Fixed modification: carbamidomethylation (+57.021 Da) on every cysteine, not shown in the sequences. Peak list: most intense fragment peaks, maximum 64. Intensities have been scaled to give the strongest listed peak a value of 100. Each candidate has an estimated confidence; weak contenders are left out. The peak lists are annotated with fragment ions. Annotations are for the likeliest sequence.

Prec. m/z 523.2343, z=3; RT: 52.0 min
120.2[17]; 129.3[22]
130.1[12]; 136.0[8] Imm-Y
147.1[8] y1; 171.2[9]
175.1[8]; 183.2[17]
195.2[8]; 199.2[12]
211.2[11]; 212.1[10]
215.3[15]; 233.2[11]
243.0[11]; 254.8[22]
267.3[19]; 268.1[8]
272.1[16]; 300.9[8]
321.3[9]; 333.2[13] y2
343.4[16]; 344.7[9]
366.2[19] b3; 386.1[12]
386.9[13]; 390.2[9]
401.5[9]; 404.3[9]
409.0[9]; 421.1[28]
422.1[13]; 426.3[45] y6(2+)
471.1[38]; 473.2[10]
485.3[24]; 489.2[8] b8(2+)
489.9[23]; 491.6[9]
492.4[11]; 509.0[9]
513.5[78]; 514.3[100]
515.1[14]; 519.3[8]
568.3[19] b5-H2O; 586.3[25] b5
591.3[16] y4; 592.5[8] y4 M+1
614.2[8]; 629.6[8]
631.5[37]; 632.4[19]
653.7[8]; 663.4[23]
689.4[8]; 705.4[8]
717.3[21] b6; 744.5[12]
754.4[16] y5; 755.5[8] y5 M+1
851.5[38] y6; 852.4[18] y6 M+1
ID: EHVYGMPYEEWK, 0.98
Modifications: none
Chemical formula: C73H98N16O21S
Mass error: -0.2 ppm

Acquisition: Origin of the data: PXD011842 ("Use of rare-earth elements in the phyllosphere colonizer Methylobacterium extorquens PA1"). Taxon: Methylorubrum extorquens PA1. The peptides result from digestion with trypsin. Tandem mass spectra were obtained on Orbitrap Fusion by means of HCD fragmentation. Fragment masses are of low resolution, good to about 0.5 m/z.